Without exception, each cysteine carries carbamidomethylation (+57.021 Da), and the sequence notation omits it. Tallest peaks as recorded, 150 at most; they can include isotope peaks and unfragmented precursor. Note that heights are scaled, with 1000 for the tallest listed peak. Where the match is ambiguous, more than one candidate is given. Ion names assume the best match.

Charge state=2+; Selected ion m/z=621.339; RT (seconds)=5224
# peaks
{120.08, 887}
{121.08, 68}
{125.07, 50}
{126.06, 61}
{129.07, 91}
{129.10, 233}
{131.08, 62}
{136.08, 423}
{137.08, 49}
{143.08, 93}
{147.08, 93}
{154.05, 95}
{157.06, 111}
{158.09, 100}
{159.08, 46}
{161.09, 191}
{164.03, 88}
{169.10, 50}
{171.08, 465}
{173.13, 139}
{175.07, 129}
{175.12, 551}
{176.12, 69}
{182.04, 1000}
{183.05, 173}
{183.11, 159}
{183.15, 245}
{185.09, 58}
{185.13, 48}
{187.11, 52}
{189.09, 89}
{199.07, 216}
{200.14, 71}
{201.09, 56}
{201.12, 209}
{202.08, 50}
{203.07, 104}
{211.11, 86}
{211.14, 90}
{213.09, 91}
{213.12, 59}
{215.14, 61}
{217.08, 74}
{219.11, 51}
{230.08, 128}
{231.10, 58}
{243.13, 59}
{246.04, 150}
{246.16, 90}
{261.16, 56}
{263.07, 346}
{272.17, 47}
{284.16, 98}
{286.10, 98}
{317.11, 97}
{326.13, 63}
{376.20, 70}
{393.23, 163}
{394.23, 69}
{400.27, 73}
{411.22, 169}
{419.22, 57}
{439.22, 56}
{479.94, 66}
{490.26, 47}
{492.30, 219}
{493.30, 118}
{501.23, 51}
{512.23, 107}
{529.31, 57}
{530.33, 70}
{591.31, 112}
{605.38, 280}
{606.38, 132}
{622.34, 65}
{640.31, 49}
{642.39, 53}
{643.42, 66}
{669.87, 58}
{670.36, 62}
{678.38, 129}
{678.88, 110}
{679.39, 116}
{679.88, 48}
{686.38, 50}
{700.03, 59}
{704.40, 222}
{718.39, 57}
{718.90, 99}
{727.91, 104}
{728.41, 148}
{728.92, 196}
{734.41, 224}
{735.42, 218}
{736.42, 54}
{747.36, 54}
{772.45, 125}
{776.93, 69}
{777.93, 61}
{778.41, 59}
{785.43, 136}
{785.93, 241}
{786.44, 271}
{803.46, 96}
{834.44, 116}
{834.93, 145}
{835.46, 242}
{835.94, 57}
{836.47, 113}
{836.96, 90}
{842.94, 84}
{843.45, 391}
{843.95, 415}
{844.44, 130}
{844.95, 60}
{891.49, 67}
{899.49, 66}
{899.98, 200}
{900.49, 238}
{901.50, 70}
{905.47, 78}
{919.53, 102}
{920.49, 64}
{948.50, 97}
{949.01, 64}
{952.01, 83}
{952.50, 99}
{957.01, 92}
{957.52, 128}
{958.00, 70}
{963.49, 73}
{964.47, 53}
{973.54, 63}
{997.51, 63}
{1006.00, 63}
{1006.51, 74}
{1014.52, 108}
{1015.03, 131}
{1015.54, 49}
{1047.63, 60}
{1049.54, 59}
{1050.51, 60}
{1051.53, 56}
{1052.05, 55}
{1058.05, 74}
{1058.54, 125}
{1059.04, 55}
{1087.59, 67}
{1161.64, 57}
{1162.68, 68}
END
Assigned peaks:
y1-H2O 129.10
a2 183.11
b2 211.11
y2 261.16
b3 326.13
y8-H2O^2 393.23
a4 411.22
y4 419.22
b4 439.22
y5 490.26
y6 591.31
y7 704.40
b7-H2O 734.41
y8-NH3 786.44
y8 803.46
Call: (-17.03)-QVDIVITATGNK
Confidence: 90%
Other possibilities: none in contention
Mods: cyclisation to pyroglutamate on the N-terminus
Chemical formula: C54H92N14O19
Theoretical neutral mass: 1240.6663 Da
Explained intensity: 11%

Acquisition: The sample was digested using trypsin. Acquired on Q Exactive HF.